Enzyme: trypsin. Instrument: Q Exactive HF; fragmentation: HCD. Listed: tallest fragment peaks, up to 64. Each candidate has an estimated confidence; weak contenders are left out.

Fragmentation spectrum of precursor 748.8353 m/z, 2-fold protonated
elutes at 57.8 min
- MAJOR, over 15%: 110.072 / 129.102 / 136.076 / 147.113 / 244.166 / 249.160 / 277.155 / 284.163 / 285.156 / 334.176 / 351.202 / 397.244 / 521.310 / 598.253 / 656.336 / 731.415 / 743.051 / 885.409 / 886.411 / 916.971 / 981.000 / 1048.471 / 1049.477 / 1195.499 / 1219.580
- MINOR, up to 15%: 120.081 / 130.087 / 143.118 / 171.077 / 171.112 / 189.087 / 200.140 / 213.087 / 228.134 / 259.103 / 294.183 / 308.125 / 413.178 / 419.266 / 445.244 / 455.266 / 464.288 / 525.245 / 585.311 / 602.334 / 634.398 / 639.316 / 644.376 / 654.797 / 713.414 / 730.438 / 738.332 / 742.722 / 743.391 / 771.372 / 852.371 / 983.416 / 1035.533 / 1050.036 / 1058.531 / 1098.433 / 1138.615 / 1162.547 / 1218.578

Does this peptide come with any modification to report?
No modifications to list.

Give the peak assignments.
mz,ion
147.113,y(1)
738.332,y(6)
852.371,y(7)
983.416,y(8)
1195.499,y(10)
598.253,y(10)(2+)
654.797,y(11)(2+)
189.087,b(2)
129.102,y(1)-H2O
130.087,y(1)-NH3
171.077,b(2)-H2O
284.163,b(3)-H2O

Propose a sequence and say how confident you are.
STLPDMNTTEMEK (high)
Probable co-eluting peptide: YLGLYNDPNSNPK, charge 2, m/z 747.87; its peaks: y(2) 244.166, b(2) 277.155, b(3) 334.176, y(4) 445.244, y(6) 656.336, y(8) 885.409, y(9) 1048.471, y(11) 1218.578